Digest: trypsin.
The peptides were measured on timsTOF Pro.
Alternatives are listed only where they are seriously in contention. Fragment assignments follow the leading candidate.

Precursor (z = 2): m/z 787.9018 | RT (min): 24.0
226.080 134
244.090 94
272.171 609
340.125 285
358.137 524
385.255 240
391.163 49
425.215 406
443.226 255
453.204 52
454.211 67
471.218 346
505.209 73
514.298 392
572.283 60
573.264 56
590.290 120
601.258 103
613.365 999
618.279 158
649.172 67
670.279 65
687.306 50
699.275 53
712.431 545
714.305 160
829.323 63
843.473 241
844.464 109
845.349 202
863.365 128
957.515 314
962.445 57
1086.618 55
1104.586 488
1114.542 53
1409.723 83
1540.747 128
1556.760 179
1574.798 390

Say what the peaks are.
y2 at 272.17; y3 at 385.26; y4 at 514.30; y5 at 613.37; y6 at 712.43; y7 at 843.47; y8 at 957.52; y9 at 1104.59; b2 at 244.09; b3 at 358.14; b4 at 471.22; b5 at 618.28; b7 at 863.37; b8 at 962.45; b2-H2O at 226.08; b3-H2O at 340.13; b4-H2O at 453.20; b5-NH3 at 601.26; b7-H2O at 845.35; a4 at 443.23; a5 at 590.29; p at 1574.80

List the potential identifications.
ENNIFNMVVEIPR (confident, 99%)

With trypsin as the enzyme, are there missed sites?
None present.

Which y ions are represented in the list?
y2, y3, y4, y5, y6, y7, y8 and y9.

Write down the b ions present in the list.
b2, b3, b4, b5, b7 and b8.